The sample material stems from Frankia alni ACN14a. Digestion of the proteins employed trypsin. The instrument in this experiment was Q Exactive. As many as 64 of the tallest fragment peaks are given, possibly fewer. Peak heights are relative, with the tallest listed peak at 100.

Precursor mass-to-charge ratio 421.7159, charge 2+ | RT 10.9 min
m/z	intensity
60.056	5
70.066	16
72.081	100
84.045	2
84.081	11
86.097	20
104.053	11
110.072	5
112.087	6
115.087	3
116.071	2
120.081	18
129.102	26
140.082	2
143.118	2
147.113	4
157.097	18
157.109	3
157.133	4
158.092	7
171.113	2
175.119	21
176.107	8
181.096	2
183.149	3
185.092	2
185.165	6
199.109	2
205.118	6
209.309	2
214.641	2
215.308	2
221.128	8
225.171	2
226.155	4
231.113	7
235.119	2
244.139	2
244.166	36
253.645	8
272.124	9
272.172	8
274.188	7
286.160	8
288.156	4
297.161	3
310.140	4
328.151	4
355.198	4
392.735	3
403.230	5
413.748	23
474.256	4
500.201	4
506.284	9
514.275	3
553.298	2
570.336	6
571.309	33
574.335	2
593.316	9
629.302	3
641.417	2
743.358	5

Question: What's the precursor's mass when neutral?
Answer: The expression (m/z − 1.00728) × 2 evaluates to 841.417 Da.

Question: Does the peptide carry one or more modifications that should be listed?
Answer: Negative.

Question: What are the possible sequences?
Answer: VGDPTEPK, 99%

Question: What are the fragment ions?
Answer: {"Imm-P": 70.066, "Imm-V": 72.081, "Imm-E-H2O": 84.045, "Imm-K-NH3": 84.081, "a2": 129.102, "y1": 147.113, "b2": 157.097, "int PT-CO": 171.113, "int PT-H2O": 181.096, "int PT": 199.109, "y2-H2O": 226.155, "y2": 244.166, "b3": 272.124, "y5 2+": 286.160, "int PTE-H2O": 310.140, "int PTE": 328.151, "y3-H2O": 355.198, "y4": 474.256, "y5-H2O": 553.298, "y5": 571.309, "y7": 743.358}